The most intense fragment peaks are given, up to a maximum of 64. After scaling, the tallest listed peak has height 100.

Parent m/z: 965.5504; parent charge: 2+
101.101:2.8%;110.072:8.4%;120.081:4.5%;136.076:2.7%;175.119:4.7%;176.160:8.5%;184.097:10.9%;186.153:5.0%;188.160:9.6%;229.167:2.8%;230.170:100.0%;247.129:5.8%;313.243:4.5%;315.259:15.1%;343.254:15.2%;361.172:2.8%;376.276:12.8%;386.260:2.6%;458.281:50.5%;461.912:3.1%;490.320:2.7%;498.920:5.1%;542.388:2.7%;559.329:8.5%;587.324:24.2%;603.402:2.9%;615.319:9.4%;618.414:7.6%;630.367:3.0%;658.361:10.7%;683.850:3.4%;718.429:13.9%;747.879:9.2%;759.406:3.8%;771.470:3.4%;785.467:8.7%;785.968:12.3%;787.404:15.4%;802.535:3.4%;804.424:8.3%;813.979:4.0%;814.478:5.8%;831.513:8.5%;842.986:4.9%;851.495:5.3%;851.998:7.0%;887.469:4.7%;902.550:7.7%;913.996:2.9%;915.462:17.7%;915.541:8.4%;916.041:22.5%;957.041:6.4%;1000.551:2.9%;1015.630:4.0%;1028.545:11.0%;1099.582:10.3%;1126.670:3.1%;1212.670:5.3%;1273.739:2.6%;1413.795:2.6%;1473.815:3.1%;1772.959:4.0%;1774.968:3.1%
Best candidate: [TMT6plex]-LDEAEQLALK[Succinyl]GGK[TMT6plex]
Estimated confidence: 45%
Close rivals: [TMT6plex]-LDEAEQIALK[Succinyl]GGK[TMT6plex] - 45%
Neutral mass: 1929.086 Da
Explained peaks (top candidate):
- 230.170: tag ion
- 315.259: a1
- 343.254: b1
- 376.276: y1
- 458.281: b2
- 490.320: y3
- 559.329: a3
- 587.324: b3
- 630.367: a4
- 658.361: b4
- 718.429: y4
- 759.406: a5
- 787.404: b5
- 831.513: y5
- 887.469: a6
- 902.550: y6
- 915.462: b6
- 957.041: precursor-NH3++
- 1000.551: a7
- 1015.630: y7
- 1028.545: b7
- 1099.582: b8
- 1126.670: y8-NH3
- 1212.670: b9

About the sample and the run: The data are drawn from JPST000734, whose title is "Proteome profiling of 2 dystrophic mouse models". This one is from Mus musculus. The sample: strain: C57BL/6 background; material: tibialis anterior muscle; health: mixed: healthy and Duchenne muscular dystrophy models; time: 80 weeks of age; multiplexed genotypes: wild type, mdx, mdx52 (3 mice each); fraction: IEF fraction 18. Proteins were digested with trypsin. Data were collected with HCD fragmentation on Q Exactive.